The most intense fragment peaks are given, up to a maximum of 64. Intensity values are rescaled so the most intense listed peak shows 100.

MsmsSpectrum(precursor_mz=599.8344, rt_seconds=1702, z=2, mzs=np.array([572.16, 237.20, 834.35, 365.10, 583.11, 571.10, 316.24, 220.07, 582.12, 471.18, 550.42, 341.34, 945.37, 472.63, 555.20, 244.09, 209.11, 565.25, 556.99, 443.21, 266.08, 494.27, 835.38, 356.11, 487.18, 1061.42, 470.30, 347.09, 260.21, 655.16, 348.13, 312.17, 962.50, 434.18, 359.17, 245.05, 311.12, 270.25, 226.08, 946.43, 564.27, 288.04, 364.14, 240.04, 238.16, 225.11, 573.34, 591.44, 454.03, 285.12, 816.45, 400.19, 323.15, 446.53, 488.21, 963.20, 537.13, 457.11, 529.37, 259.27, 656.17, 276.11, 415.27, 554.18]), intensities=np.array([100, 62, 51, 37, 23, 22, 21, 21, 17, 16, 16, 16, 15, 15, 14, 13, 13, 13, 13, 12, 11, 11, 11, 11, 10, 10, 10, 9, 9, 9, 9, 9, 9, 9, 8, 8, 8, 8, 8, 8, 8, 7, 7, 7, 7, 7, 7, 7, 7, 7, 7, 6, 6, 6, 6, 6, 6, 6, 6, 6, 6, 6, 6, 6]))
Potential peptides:
1) VHQPATAFSIK 99%
Modified residues: none
Elemental formula: C55H87N15O15
Error: +3.0 ppm
Intensity explained: 32%
Bonds covered: 6 of 10
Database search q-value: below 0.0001
From protein: Anti-sigma-X factor RsiX (rsiX, P35166)
Location: 183-193
Measured neutral mass: 1197.654 Da
Assignments: 260.21 -> y2, 494.27 -> y4, 565.25 -> y5, 834.35 -> y8, 962.50 -> y9, 550.42 -> y10^2+, 237.20 -> b2, 365.10 -> b3, 470.30 -> b9^2+, 816.45 -> y8-18, 220.07 -> b2-17, 209.11 -> a2, 434.18 -> a4, 347.09 -> b3-18 or y3

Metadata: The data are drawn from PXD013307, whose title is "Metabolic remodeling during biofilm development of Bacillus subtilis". Source species: Bacillus subtilis subsp. subtilis NCIB 3610 = ATCC 6051 = DSM 10. Sample details: strain: NCIB 3610; material: pellicle biofilm cells; time: 28 h. The protease here was trypsin. Fragmented using HCD. Fragments were measured at unit resolution, so match them within 0.5 m/z.